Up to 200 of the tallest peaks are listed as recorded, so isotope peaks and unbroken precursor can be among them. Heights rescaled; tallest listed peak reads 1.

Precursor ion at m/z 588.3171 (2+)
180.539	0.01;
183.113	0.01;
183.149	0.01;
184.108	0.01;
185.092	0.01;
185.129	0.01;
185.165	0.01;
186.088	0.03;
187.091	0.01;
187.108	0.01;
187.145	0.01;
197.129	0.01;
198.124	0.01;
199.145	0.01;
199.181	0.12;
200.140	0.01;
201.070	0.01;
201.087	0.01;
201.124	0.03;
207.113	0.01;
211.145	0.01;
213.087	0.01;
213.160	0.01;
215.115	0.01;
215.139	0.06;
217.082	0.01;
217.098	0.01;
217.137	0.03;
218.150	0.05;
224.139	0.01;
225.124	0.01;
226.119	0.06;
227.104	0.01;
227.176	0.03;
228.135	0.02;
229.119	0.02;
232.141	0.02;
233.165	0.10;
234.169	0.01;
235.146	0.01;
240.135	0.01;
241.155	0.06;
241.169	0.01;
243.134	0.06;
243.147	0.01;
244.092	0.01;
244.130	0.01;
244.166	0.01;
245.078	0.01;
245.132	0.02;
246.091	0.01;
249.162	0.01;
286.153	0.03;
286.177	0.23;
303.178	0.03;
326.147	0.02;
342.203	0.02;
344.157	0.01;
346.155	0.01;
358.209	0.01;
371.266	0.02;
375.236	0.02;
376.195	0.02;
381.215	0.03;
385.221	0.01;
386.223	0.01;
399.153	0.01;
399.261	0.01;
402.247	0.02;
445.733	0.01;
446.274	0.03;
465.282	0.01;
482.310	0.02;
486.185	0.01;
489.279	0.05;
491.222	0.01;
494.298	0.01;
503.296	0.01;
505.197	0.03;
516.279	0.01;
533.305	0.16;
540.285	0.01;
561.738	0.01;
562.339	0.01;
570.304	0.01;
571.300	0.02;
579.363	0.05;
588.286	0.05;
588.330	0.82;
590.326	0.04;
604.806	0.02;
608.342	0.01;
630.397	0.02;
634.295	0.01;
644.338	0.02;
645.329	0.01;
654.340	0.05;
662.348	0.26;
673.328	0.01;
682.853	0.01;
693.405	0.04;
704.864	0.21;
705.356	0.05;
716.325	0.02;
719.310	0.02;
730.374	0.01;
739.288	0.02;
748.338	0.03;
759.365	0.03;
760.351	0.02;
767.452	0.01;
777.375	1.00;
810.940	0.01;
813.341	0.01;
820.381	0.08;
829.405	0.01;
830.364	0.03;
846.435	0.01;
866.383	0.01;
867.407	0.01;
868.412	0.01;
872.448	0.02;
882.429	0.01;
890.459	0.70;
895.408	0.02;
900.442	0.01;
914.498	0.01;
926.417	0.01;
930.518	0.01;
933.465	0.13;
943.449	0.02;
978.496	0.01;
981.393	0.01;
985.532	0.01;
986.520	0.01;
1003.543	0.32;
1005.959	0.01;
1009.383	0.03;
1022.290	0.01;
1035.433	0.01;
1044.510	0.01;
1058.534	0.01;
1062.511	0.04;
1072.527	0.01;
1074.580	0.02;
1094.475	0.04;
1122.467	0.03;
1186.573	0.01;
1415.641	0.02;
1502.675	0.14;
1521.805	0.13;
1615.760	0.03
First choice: TALIDESATVR [99%]
Modifications: none
Formula: C49H86N14O19
Cleavages seen: 8 of 10
Source protein: eIF-2-alpha kinase activator GCN1 (GCN1, P33892)
Taxon: Saccharomyces cerevisiae
Precursor neutral mass: 1174.620 Da
Order not shown by the fragments: T9-R11
Fragment annotation:
183.113  int(TV-H2O)
185.129  int(AL)
199.181  int(LI-CO)
201.124  int(TV)
217.082  int(ES)
227.176  int(LI)
229.119  int(ID)
245.078  int(DE)
286.177  b3
342.203  int(LID)
358.209  y3-NH3
371.266  a4
375.236  y3
399.261  b4
445.733  y8 2+
446.274  y4
516.279  y5-NH3
533.305  y5
644.338  y6-H2O
662.348  y6
759.365  y7-H2O
760.351  y7-NH3
777.375  y7
872.448  y8-H2O
890.459  y8
985.532  y9-H2O
986.520  y9-NH3
1003.543  y9
1074.580  y10

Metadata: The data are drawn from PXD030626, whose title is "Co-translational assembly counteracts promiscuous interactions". Material from Saccharomyces cerevisiae was analysed. The sample: material: affinity pull-down eluate. Protein digestion was performed with trypsin. Run on Orbitrap Fusion Lumos. Processing: isotope clusters collapsed and converted to charge 1; other peaks left as measured.